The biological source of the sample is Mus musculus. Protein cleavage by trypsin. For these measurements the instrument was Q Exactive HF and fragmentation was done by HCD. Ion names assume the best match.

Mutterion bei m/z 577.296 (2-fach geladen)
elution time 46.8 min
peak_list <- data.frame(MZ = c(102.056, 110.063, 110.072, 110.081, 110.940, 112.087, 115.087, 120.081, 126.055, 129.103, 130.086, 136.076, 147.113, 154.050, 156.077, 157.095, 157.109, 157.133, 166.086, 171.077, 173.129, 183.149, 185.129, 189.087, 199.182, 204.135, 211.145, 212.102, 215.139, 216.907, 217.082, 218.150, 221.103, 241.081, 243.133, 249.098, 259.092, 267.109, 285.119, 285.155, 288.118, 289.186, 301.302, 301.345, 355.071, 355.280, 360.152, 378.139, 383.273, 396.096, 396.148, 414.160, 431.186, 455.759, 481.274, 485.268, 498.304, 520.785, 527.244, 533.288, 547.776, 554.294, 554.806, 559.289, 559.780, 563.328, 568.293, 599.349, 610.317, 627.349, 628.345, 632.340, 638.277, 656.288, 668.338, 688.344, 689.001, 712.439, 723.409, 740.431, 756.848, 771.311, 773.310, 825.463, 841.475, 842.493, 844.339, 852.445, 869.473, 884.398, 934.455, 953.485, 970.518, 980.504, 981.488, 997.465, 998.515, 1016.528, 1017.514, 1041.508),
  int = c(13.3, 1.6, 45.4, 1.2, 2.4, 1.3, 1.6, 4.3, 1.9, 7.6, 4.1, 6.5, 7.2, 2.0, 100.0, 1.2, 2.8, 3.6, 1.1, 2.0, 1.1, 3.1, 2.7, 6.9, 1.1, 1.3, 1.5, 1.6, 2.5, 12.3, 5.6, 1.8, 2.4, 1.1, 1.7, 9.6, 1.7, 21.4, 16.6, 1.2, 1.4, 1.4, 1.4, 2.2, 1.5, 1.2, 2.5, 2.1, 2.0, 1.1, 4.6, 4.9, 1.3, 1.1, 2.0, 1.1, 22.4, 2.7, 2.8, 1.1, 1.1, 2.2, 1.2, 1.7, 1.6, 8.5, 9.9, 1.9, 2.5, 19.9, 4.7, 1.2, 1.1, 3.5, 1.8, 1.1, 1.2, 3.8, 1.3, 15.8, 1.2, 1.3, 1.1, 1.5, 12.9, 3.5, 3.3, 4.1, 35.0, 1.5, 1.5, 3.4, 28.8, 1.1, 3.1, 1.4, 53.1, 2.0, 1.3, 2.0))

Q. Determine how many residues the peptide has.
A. Peptide length = 9 residues.

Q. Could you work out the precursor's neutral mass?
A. 1152.577 Da = 2 × (m/z − 1.00728).

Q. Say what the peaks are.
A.
156.08,y1
285.12,y2
414.16,y3
527.24,y4
656.29,y5
771.31,y6
884.40,y7
383.27,b3
498.30,b4
627.35,b5
740.43,b6
869.47,b7
998.52,b8
267.11,y2-H2O
396.15,y3-H2O
638.28,y5-H2O
481.27,b4-NH3
610.32,b5-NH3
723.41,b6-NH3
852.45,b7-NH3
980.50,b8-H2O
981.49,b8-NH3
355.28,a3
599.35,a5
712.44,a6
841.48,a7
970.52,a8
568.29,p-H2O++
215.14,internal EI-CO
241.08,internal EE-H2O
243.13,internal EI
259.09,internal EE
102.06,imm(E)
110.07,imm(H)
112.09,imm(R-NH3)

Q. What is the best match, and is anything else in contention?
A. RILDEIEEH (confident)

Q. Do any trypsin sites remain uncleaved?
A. Missed cleavages: 1; C-terminal to R1.

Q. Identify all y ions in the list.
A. y1, y2, y3, y4, y5, y6 and y7.

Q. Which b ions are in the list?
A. b3, b4, b5, b6, b7 and b8.